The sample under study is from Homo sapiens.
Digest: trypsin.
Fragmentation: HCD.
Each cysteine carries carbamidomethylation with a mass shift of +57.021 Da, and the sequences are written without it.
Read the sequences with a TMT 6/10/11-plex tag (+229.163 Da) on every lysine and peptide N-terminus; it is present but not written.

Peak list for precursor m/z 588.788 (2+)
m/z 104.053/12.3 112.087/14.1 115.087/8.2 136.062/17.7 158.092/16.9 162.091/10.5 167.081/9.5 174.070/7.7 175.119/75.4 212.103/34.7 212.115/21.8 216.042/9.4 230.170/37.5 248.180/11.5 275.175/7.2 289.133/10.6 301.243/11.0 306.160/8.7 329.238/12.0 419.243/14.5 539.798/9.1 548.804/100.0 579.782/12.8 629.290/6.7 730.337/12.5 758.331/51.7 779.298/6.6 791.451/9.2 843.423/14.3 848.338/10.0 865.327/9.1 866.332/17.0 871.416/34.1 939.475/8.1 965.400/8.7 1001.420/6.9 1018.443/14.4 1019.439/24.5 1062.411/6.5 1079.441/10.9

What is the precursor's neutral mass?
1175.561 Da = 2 × (m/z − 1.00728).

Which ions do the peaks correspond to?
175.119 y1
306.160 y2
419.243 y3
848.338 y6
329.238 b1
629.290 b3
758.331 b4
871.416 b5
158.092 y1-NH3
289.133 y2-NH3
301.243 a1
730.337 a4
843.423 a5
539.798 p-H3PO4++
579.782 p-H2O++
104.053 immonium M
112.087 immonium R-NH3
216.042 immonium Y(ph)
230.170 tag ion

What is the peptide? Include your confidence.
VY[Phospho]GELMR
Posterior probability: 99%

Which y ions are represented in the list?
y1, y2, y3 and y6.

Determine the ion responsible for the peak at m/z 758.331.
You are looking at b4 at m/z 758.331, which corresponds to the first 4 residues (VYGE), charge 1+.

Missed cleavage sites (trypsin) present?
Zero missed sites.

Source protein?
Formin-binding protein 1-like (FNBP1L, Q5T0N5), residues 97 to 103.